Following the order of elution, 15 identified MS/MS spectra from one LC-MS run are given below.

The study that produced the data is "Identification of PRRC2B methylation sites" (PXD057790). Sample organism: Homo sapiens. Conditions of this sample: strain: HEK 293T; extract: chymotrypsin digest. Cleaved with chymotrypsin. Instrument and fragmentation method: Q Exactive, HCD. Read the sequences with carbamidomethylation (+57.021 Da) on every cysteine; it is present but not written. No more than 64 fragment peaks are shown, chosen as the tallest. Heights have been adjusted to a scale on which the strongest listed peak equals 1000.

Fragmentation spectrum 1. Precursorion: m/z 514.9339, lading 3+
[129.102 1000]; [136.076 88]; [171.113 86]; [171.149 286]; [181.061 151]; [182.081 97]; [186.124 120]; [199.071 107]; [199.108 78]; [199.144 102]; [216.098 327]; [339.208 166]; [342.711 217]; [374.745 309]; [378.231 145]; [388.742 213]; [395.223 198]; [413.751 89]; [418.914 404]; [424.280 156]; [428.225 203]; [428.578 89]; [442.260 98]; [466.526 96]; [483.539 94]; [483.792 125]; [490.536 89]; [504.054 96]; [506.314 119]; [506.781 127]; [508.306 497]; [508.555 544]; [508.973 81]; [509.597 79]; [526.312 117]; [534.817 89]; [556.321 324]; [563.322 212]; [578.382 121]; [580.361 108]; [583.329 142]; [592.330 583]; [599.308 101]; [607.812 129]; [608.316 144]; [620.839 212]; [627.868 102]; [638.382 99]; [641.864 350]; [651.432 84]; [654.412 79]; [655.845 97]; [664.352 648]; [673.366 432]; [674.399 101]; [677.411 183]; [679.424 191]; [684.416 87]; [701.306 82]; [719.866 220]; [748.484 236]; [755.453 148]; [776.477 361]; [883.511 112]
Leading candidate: SQSDLEQTKTRHL
Confidence: almost certain
Other contenders: none
PTMs: none
Labelled peaks: 526.312 is y4 | 654.412 is y5 | 755.453 is y6 | 378.231 is y6 2+ | 883.511 is y7 | 442.260 is y7 2+ | 506.781 is y8 2+ | 563.322 is y9 2+ | 620.839 is y10 2+ | 664.352 is y11 2+ | 216.098 is b2 | 508.306 is y4-H2O | 655.845 is y11-NH3 2+ | 719.866 is y12-NH3 2+ | 199.071 is b2-NH3

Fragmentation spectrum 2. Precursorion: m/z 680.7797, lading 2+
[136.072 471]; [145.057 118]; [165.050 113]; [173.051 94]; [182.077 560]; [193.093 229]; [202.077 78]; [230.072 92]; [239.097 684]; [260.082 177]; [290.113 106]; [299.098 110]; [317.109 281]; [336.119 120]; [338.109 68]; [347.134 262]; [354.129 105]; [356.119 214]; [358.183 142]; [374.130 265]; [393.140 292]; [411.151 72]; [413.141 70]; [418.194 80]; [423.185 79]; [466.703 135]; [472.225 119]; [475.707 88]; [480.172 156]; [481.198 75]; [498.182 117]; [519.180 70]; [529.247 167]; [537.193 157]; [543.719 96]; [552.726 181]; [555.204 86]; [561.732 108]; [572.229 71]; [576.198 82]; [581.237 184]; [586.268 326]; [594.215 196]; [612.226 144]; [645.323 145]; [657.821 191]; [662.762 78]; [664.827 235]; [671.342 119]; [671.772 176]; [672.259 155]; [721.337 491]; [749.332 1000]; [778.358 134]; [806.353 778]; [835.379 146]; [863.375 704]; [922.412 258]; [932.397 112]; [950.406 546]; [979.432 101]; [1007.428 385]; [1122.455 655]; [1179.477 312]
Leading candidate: GGSRGGGGYGGSGDGY
Confidence: almost certain
Other contenders: none
PTMs: none
Labelled peaks: 354.129 is y3 | 411.151 is y4 | 498.182 is y5 | 555.204 is y6 | 612.226 is y7 | 358.183 is b4 | 472.225 is b6 | 529.247 is b7 | 586.268 is b8 | 749.332 is b9 | 806.353 is b10 | 863.375 is b11 | 950.406 is b12 | 475.707 is b12 2+ | 1007.428 is b13 | 1122.455 is b14 | 561.732 is b14 2+ | 1179.477 is b15 | 336.119 is y3-H2O | 393.140 is y4-H2O | 480.172 is y5-H2O | 537.193 is y6-H2O | 594.215 is y7-H2O | 423.185 is b11-H2O 2+ | 932.397 is b12-H2O | 466.703 is b12-H2O 2+ | 552.726 is b14-H2O 2+ | 581.237 is b15-H2O 2+ | 721.337 is a9 | 778.358 is a10 | 835.379 is a11 | 922.412 is a12 | 979.432 is a13 | 671.772 is precursor-H2O 2+ | 672.259 is precursor-NH3 2+ | 317.109 is internal GSGD

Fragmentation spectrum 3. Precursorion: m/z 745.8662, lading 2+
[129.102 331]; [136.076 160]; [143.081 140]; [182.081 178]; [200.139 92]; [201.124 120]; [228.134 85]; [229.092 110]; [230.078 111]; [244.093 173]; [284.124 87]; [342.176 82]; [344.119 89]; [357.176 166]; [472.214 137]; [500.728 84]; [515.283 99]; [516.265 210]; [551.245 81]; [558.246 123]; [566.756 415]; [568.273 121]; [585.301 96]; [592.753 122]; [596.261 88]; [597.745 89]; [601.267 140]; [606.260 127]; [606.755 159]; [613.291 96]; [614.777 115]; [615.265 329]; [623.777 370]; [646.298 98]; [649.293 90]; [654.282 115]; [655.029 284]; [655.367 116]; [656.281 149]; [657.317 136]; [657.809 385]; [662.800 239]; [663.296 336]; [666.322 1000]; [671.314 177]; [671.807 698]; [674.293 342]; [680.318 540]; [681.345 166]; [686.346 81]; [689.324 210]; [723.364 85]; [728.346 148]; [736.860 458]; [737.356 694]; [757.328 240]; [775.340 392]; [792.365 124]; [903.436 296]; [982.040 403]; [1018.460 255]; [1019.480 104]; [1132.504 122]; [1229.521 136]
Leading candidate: EGERAMTKDNNLL
Confidence: almost certain
Other contenders: none
PTMs: none
Labelled peaks: 681.345 is y12 2+ | 472.214 is b4 | 674.293 is b6 | 775.340 is b7 | 903.436 is b8 | 1018.460 is b9 | 1132.504 is b10 | 566.756 is b10 2+ | 623.777 is b11 2+ | 680.318 is b12 2+ | 656.281 is b6-H2O | 757.328 is b7-H2O | 500.728 is b9-H2O 2+ | 558.246 is b10-NH3 2+ | 1229.521 is b11-NH3 | 614.777 is b11-H2O 2+ | 615.265 is b11-NH3 2+ | 671.314 is b12-H2O 2+ | 671.807 is b12-NH3 2+ | 646.298 is a6 | 736.860 is precursor-H2O 2+ | 737.356 is precursor-NH3 2+ | 200.139 is internal NL-CO | 228.134 is internal NL | 229.092 is internal NN | 230.078 is internal DN | 342.176 is internal NNL | 344.119 is internal DNN

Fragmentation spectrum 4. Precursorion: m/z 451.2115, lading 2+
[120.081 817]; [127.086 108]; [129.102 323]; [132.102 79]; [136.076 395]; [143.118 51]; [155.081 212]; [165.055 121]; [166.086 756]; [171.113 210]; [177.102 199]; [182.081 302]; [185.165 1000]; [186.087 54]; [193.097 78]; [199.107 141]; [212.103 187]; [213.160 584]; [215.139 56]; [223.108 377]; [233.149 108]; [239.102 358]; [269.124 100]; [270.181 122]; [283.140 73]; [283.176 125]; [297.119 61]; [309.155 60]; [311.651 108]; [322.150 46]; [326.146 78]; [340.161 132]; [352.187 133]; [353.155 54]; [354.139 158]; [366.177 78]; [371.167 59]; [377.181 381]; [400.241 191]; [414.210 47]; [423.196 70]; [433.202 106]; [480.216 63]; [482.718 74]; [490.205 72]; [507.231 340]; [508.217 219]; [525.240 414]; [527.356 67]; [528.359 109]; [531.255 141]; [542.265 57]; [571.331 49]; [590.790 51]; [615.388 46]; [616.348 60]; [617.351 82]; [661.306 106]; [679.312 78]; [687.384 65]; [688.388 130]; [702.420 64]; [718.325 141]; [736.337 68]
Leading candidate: QGAGGPGPGGF
Confidence: almost certain
Other contenders: none
PTMs: none
Labelled peaks: 166.086 is y1 | 223.108 is y2 | 377.181 is y4 | 531.255 is y6 | 186.087 is b2 | 371.167 is b5 | 525.240 is b7 | 679.312 is b9 | 736.337 is b10 | 297.119 is b4-NH3 | 353.155 is b5-H2O | 354.139 is b5-NH3 | 507.231 is b7-H2O | 508.217 is b7-NH3 | 661.306 is b9-H2O | 718.325 is b10-H2O | 212.103 is internal GGP | 269.124 is internal GGPG | 283.140 is internal AGGP | 309.155 is internal GPGP | 366.177 is internal PGPGG | 120.081 is imm(F)

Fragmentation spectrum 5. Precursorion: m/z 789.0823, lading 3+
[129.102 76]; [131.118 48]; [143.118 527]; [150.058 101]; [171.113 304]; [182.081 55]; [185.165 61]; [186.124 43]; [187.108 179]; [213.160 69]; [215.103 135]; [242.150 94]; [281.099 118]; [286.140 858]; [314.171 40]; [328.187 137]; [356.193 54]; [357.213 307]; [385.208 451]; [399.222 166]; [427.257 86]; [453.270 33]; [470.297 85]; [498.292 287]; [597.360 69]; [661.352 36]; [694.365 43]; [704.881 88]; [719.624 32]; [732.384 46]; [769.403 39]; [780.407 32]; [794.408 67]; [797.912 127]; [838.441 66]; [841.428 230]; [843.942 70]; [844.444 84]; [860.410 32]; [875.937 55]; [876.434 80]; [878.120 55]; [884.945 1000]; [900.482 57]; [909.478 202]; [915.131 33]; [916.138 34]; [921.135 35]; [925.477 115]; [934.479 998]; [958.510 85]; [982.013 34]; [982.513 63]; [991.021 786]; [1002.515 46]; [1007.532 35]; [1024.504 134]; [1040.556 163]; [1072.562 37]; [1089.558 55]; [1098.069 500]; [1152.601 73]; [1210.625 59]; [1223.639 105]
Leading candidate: AVDVLVSSGEGKAKDAGQRTTIY
Confidence: almost certain
Other contenders: none
PTMs: none
Labelled peaks: 182.081 is y1 | 838.441 is y7 | 909.478 is y8 | 1024.504 is y9 | 1152.601 is y10 | 1223.639 is y11 | 704.881 is y13 2+ | 769.403 is y14 2+ | 797.912 is y15 2+ | 841.428 is y16 2+ | 884.945 is y17 2+ | 934.479 is y18 2+ | 991.021 is y19 2+ | 1040.556 is y20 2+ | 1098.069 is y21 2+ | 732.384 is y21 3+ | 171.113 is b2 | 286.140 is b3 | 385.208 is b4 | 498.292 is b5 | 597.360 is b6 | 875.937 is y17-H2O 2+ | 876.434 is y17-NH3 2+ | 925.477 is y18-H2O 2+ | 982.013 is y19-H2O 2+ | 982.513 is y19-NH3 2+ | 1089.558 is y21-NH3 2+ | 143.118 is a2 | 357.213 is a4 | 470.297 is a5 | 185.165 is internal VL-CO | 186.124 is internal GK | 187.108 is internal VS | 213.160 is internal VL | 215.103 is internal VD | 314.171 is internal VDV | 328.187 is internal DVL | 427.257 is internal VDVL

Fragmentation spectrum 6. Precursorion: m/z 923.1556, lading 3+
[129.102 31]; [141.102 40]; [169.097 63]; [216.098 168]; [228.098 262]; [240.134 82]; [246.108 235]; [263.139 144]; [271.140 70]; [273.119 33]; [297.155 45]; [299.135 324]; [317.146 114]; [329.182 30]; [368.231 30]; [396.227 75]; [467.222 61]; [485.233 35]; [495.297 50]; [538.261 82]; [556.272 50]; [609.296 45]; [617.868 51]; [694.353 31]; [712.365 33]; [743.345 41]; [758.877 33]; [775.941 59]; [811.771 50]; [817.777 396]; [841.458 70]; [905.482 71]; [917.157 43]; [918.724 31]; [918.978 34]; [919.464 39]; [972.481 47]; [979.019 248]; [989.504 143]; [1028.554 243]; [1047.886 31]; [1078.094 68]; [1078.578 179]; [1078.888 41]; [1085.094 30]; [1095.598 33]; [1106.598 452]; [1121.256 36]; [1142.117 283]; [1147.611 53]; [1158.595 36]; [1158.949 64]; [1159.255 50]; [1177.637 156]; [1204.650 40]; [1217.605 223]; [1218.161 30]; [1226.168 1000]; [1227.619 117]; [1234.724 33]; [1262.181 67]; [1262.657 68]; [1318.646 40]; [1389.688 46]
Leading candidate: SGTAPAAGVVPSRVKATPMPSRPSTTPF
Confidence: highly likely
Other contenders: none
PTMs: none
Labelled peaks: 263.139 is y2 | 989.504 is y9 | 1217.605 is y11 | 609.296 is y11 2+ | 1318.646 is y12 | 1389.688 is y13 | 979.019 is y18 2+ | 1028.554 is y19 2+ | 1078.094 is y20 2+ | 1106.598 is y21 2+ | 1142.117 is y22 2+ | 1177.637 is y23 2+ | 1226.168 is y24 2+ | 841.458 is y25 3+ | 246.108 is b3 | 317.146 is b4 | 485.233 is b6 | 556.272 is b7 | 712.365 is b9 | 775.941 is b17 2+ | 972.481 is y9-NH3 | 228.098 is b3-H2O | 299.135 is b4-H2O | 467.222 is b6-H2O | 538.261 is b7-H2O | 694.353 is b9-H2O | 917.157 is precursor-H2O 3+ | 141.102 is internal AP-CO | 169.097 is internal AP | 240.134 is internal APA | 297.155 is internal PAAG | 396.227 is internal PAAGV

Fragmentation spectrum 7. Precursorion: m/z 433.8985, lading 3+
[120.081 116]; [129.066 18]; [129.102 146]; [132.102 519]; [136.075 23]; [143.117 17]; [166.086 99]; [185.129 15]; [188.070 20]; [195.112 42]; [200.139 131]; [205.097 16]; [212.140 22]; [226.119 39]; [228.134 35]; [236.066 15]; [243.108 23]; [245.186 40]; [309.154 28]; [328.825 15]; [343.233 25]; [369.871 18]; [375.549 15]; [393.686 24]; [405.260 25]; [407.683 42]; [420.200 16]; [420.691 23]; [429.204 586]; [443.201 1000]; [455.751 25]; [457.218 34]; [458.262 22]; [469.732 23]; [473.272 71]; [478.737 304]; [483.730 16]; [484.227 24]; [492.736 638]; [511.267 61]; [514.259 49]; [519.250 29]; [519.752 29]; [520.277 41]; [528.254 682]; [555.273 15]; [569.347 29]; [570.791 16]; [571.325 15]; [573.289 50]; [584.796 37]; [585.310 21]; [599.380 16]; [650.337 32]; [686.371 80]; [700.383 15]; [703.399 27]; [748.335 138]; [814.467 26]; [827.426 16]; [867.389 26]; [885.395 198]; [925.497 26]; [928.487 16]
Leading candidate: AGNRFSDHVALL
Confidence: almost certain
Other contenders: none
PTMs: none
Labelled peaks: 132.102 is y1 | 245.186 is y2 | 129.066 is b2 | 243.108 is b3 | 748.335 is b7 | 885.395 is b8 | 443.201 is b8 2+ | 492.736 is b9 2+ | 528.254 is b10 2+ | 584.796 is b11 2+ | 867.389 is b8-H2O | 483.730 is b9-H2O 2+ | 484.227 is b9-NH3 2+ | 519.250 is b10-H2O 2+ | 185.129 is internal AL | 120.081 is imm(F) | 519.752 is b10-H2O 2+ iso1
Likely also present: KTIDDLKNQIL (3+), giving 343.233 is b3 | 458.262 is b4 | 573.289 is b5 | 686.371 is b6 | 814.467 is b7

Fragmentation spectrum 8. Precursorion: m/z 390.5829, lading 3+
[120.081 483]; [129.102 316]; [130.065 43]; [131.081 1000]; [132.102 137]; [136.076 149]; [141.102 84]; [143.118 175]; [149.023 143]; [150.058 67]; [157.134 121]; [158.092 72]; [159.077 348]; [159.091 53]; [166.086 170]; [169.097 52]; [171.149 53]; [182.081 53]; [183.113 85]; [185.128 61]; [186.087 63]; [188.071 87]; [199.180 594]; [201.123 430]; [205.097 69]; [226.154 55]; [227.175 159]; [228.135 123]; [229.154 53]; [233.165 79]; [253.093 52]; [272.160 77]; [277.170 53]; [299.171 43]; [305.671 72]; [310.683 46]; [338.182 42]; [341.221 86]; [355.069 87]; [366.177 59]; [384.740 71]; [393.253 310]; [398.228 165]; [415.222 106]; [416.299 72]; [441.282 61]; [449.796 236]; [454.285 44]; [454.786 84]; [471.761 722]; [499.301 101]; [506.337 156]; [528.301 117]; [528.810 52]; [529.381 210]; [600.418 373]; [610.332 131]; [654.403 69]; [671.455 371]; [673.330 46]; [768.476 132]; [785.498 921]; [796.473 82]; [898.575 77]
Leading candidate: SALINAAIRKL
Confidence: almost certain
Other contenders: none
PTMs: none
Labelled peaks: 132.102 is y1 | 416.299 is y3 | 529.381 is y4 | 600.418 is y5 | 671.455 is y6 | 785.498 is y7 | 393.253 is y7 2+ | 898.575 is y8 | 449.796 is y8 2+ | 506.337 is y9 2+ | 159.077 is b2 | 272.160 is b3 | 768.476 is y7-NH3 | 384.740 is y7-NH3 2+ | 441.282 is y8-NH3 2+ | 131.081 is a2 | 157.134 is internal AL-CO | 158.092 is internal NA-CO | 185.128 is internal AL | 186.087 is internal NA | 199.180 is internal LI-CO | 227.175 is internal LI | 228.135 is internal IN | 299.171 is internal INA

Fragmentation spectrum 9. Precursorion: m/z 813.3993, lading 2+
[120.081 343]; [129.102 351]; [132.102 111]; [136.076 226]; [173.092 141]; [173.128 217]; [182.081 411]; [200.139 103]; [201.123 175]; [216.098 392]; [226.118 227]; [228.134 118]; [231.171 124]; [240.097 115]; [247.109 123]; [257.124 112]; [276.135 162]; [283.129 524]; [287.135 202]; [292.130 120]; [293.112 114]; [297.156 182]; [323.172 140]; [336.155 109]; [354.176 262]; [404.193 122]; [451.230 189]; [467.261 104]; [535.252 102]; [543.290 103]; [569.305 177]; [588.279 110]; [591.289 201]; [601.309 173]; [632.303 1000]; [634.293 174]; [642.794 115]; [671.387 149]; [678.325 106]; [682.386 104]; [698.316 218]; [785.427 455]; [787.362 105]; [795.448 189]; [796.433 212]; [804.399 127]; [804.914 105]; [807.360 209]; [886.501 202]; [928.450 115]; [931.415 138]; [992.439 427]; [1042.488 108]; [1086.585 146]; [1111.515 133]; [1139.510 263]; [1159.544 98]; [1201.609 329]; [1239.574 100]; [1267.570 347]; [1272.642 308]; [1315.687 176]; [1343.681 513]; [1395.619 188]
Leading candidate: YRDGVSEGQFQQVL
Confidence: almost certain
Other contenders: none
PTMs: none
Labelled peaks: 132.102 is y1 | 231.171 is y2 | 591.289 is b5 | 678.325 is b6 | 807.360 is b7 | 404.193 is b7 2+ | 992.439 is b9 | 1139.510 is b10 | 1267.570 is b11 | 634.293 is b11 2+ | 1395.619 is b12 | 698.316 is b12 2+ | 1111.515 is a10 | 1239.574 is a11 | 804.399 is precursor-H2O 2+ | 120.081 is imm(F) | 136.076 is imm(Y)

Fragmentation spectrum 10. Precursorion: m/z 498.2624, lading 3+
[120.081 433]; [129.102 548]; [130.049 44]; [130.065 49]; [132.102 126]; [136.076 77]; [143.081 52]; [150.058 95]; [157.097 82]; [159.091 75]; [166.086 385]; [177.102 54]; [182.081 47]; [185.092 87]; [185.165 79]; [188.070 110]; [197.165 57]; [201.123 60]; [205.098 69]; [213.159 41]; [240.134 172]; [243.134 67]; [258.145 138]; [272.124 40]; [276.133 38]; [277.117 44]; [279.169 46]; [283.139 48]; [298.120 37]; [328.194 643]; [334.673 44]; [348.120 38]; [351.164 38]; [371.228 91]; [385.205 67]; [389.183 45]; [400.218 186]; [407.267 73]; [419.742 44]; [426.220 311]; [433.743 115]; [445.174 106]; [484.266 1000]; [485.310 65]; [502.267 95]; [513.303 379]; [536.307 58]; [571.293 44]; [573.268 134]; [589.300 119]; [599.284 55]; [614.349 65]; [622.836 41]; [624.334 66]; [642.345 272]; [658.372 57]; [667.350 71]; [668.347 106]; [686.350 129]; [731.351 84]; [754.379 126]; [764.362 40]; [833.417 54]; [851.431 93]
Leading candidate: KEAALEPSMEKIF
Confidence: almost certain
Other contenders: none
PTMs: none
Labelled peaks: 166.086 is y1 | 279.169 is y2 | 407.267 is y3 | 536.307 is y4 | 667.350 is y5 | 754.379 is y6 | 851.431 is y7 | 426.220 is y7 2+ | 258.145 is b2 | 400.218 is b4 | 513.303 is b5 | 642.345 is b6 | 833.417 is y7-H2O | 240.134 is b2-H2O | 624.334 is b6-H2O | 485.310 is a5 | 614.349 is a6 | 272.124 is internal EAA | 348.120 is internal SME | 371.228 is internal EKI | 385.205 is internal EAAL | 389.183 is internal MEK | 445.174 is internal EPSM | 502.267 is internal MEKI | 573.268 is internal PSMEK | 686.350 is internal PSMEKI | 120.081 is imm(F)

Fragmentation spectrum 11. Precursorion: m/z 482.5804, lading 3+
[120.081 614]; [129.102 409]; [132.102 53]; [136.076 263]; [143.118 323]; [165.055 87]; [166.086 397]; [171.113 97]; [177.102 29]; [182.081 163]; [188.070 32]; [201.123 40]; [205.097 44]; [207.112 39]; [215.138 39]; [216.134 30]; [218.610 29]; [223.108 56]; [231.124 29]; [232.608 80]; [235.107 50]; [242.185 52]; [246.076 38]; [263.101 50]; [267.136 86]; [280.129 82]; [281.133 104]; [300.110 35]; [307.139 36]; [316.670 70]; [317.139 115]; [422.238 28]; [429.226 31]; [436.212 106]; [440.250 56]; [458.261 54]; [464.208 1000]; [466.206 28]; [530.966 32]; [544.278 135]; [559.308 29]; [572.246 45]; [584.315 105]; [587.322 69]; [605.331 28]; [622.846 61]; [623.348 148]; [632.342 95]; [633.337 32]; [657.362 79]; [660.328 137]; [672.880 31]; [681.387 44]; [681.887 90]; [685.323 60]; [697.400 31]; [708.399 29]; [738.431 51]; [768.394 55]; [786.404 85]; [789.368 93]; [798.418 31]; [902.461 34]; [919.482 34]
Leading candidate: CRFPVEIKSFY
Confidence: almost certain
Other contenders: none
PTMs: only the fixed ones
Labelled peaks: 182.081 is y1 | 544.278 is y4 | 657.362 is y5 | 786.404 is y6 | 317.139 is b2 | 464.208 is b3 | 232.608 is b3 2+ | 281.133 is b4 2+ | 660.328 is b5 | 789.368 is b6 | 902.461 is b7 | 768.394 is y6-H2O | 300.110 is b2-NH3 | 436.212 is a3 | 207.112 is internal SF-CO | 216.134 is internal KS | 235.107 is internal SF | 242.185 is internal IK | 458.261 is internal EIKS | 120.081 is imm(F) | 136.076 is imm(Y)

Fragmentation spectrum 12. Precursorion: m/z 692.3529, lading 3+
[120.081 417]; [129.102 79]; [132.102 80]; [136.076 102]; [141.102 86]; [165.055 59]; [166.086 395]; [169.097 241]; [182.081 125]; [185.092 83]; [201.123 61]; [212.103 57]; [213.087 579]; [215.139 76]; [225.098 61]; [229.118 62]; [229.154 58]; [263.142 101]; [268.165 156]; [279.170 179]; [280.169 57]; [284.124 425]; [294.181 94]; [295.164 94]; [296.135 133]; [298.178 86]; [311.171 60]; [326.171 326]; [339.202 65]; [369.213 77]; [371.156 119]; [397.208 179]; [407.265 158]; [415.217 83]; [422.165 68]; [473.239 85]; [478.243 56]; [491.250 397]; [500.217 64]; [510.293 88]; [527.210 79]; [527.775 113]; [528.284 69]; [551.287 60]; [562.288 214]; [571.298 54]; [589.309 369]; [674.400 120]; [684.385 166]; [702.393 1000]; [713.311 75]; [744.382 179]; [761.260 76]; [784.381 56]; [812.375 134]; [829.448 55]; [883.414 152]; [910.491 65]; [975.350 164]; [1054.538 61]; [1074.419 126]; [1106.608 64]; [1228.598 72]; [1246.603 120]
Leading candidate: HSAPPVLPADSSSPAVAPDLF
Confidence: highly likely
Other contenders: none
PTMs: none
Labelled peaks: 166.086 is y1 | 279.170 is y2 | 491.250 is y4 | 562.288 is y5 | 829.448 is y8 | 225.098 is b2 | 296.135 is b3 | 589.309 is b6 | 702.393 is b7 | 1246.603 is b13 | 473.239 is y4-H2O | 571.298 is b6-H2O | 684.385 is b7-H2O | 1054.538 is b11-H2O | 1228.598 is b13-H2O | 674.400 is a7 | 141.102 is internal AP-CO | 169.097 is internal AP | 185.092 is internal SP | 201.123 is internal DL-CO | 213.087 is internal PD | 229.118 is internal DL | 268.165 is internal PAV | 284.124 is internal PAD | 294.181 is internal PPV | 326.171 is internal PDL | 339.202 is internal PAVA | 371.156 is internal PADS | 397.208 is internal LPAD | 407.265 is internal PPVL | 551.287 is internal PAVAPD | 120.081 is imm(F)

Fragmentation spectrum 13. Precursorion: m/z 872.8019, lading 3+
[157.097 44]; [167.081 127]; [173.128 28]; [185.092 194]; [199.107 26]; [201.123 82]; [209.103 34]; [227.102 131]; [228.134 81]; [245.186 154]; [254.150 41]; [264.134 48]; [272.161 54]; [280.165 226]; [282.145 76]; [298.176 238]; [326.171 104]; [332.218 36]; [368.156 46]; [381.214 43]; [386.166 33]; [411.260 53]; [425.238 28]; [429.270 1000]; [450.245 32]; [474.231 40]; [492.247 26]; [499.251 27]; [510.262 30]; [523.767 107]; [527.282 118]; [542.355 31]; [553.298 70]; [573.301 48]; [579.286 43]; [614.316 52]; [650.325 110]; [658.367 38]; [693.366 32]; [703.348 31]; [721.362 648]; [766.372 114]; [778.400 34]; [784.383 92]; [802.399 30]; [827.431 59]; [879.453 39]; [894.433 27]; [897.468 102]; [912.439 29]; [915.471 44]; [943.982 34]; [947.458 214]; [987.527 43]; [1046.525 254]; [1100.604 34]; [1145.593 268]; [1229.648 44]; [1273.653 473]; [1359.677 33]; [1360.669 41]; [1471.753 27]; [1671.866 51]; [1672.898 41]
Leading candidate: HALQEAAPEVVQPTTVQSSTIPSLL
Confidence: almost certain
Other contenders: none
PTMs: none
Labelled peaks: 245.186 is y2 | 332.218 is y3 | 429.270 is y4 | 542.355 is y5 | 209.103 is b2 | 450.245 is b4 | 579.286 is b5 | 650.325 is b6 | 721.362 is b7 | 947.458 is b9 | 474.231 is b9 2+ | 1046.525 is b10 | 523.767 is b10 2+ | 1145.593 is b11 | 573.301 is b11 2+ | 1273.653 is b12 | 1471.753 is b14 | 1671.866 is b16 | 943.982 is b18 2+ | 411.260 is y4-H2O | 703.348 is b7-H2O | 827.431 is b16-H2O 2+ | 693.366 is a7 | 157.097 is internal PS-CO | 167.081 is internal PS-H2O | 173.128 is internal TV-CO | 185.092 is internal PS | 199.107 is internal PT | 201.123 is internal TV | 227.102 is internal PE | 228.134 is internal VQ | 280.165 is internal IPS-H2O | 298.176 is internal IPS | 326.171 is internal PEV | 425.238 is internal PEVV | 527.282 is internal PTTVQ | 553.298 is internal PEVVQ | 614.316 is internal PTTVQS

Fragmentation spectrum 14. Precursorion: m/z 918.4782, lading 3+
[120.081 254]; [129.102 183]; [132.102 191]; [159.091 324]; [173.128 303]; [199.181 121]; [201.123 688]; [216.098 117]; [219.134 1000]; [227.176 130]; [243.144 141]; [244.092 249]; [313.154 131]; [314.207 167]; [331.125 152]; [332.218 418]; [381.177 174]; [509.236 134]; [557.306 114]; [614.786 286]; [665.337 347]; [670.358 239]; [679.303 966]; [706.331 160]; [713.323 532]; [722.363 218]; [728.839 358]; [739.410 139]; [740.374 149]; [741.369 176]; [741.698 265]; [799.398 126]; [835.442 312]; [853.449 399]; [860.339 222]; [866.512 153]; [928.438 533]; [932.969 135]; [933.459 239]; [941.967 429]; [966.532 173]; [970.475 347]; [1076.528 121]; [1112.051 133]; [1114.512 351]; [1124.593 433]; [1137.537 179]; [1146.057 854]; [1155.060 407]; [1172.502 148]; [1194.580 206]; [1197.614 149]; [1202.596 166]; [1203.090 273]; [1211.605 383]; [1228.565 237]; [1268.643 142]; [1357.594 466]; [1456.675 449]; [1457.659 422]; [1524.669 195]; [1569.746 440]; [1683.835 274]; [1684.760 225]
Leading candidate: IIRGDDEEWNEVLNKAGPNASIISL
Confidence: almost certain
Other contenders: none
PTMs: none
Labelled peaks: 132.102 is y1 | 219.134 is y2 | 332.218 is y3 | 227.176 is b2 | 670.358 is b6 | 799.398 is b7 | 928.438 is b8 | 1114.512 is b9 | 1228.565 is b10 | 614.786 is b10 2+ | 1357.594 is b11 | 679.303 is b11 2+ | 1456.675 is b12 | 728.839 is b12 2+ | 1569.746 is b13 | 941.967 is b16 2+ | 970.475 is b17 2+ | 1155.060 is b21 2+ | 1211.605 is b22 2+ | 201.123 is y2-H2O | 314.207 is y3-H2O | 932.969 is b16-H2O 2+ | 933.459 is b16-NH3 2+ | 1146.057 is b21-H2O 2+ | 1202.596 is b22-H2O 2+ | 1203.090 is b22-NH3 2+ | 199.181 is a2 | 216.098 is internal NE-CO | 243.144 is internal NK | 244.092 is internal NE | 159.091 is imm(W)

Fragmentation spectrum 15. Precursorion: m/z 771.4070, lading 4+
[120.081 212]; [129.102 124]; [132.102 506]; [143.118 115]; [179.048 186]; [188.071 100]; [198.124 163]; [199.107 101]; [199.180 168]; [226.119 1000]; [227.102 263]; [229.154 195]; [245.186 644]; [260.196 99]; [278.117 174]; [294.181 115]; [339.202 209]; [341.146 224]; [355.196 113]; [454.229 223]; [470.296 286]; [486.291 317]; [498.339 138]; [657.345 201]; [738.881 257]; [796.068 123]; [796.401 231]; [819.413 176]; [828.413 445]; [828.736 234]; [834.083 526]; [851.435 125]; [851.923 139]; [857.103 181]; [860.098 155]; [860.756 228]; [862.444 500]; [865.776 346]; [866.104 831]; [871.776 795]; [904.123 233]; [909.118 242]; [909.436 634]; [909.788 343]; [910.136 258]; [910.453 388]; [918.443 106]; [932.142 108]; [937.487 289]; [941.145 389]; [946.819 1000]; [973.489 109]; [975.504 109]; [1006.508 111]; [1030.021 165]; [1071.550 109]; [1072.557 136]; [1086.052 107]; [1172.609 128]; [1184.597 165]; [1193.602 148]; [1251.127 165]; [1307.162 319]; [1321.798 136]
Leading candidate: GLSARDLDELSRYPEDKITPENLPQIL
Confidence: almost certain
Other contenders: none
PTMs: none
Labelled peaks: 132.102 is y1 | 245.186 is y2 | 470.296 is y4 | 828.413 is b8 | 657.345 is b12 2+ | 738.881 is b13 2+ | 851.923 is b15 2+ | 909.436 is b16 2+ | 973.489 is b17 2+ | 1030.021 is b18 2+ | 1193.602 is b21 2+ | 796.068 is b21 3+ | 834.083 is b22 3+ | 1307.162 is b23 2+ | 871.776 is b23 3+ | 904.123 is b24 3+ | 946.819 is b25 3+ | 1071.550 is b19-H2O 2+ | 1184.597 is b21-H2O 2+ | 143.118 is a2 | 198.124 is internal PQ-CO | 199.107 is internal TP | 226.119 is internal PQ | 227.102 is internal PE | 339.202 is internal LPQ | 341.146 is internal PEN | 454.229 is internal PENL | 796.401 is b21 3+ iso1